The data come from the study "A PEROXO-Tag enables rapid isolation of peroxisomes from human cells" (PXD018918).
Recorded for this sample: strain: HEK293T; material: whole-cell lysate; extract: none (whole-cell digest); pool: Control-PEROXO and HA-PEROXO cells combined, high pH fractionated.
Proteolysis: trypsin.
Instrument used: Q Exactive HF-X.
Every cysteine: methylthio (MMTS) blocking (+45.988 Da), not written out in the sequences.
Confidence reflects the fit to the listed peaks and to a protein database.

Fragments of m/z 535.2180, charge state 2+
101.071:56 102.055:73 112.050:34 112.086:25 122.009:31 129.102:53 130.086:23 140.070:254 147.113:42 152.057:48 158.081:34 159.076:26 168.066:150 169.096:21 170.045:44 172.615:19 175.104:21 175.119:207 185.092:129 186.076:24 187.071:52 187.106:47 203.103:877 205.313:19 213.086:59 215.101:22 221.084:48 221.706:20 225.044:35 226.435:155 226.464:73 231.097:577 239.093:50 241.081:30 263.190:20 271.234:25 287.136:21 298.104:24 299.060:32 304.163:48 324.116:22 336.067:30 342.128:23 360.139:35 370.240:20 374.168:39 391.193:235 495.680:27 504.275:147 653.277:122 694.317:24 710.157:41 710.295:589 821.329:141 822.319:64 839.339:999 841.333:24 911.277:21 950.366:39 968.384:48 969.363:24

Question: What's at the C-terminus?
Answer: Arginine, symbol R.

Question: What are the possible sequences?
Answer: TEEGCLSER - high

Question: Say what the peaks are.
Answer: 175.119 y_1; 304.163 y_2; 391.193 y_3; 504.275 y_4; 653.277 y_5; 710.295 y_6; 839.339 y_7; 968.384 y_8; 231.097 b_2; 360.139 b_3; 287.136 y_2-NH3; 374.168 y_3-NH3; 821.329 y_7-H2O; 822.319 y_7-NH3; 950.366 y_8-H2O; 213.086 b_2-H2O; 342.128 b_3-H2O; 203.103 a_2; 159.076 internal EG-CO; 187.071 internal EG; 336.067 internal EGC; 102.055 E immonium; 112.086 R-NH3 immonium

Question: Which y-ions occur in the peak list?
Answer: y1, y2, y3, y4, y5, y6, y7 and y8.

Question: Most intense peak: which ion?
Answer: What appears at m/z 839.339 is y_7, namely the last 7 residues (EGCLSER), charge 1+.

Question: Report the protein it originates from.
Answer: Fatty acid synthase (FASN, P49327), residues 1123 to 1131.

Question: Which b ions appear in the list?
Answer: b2 and b3.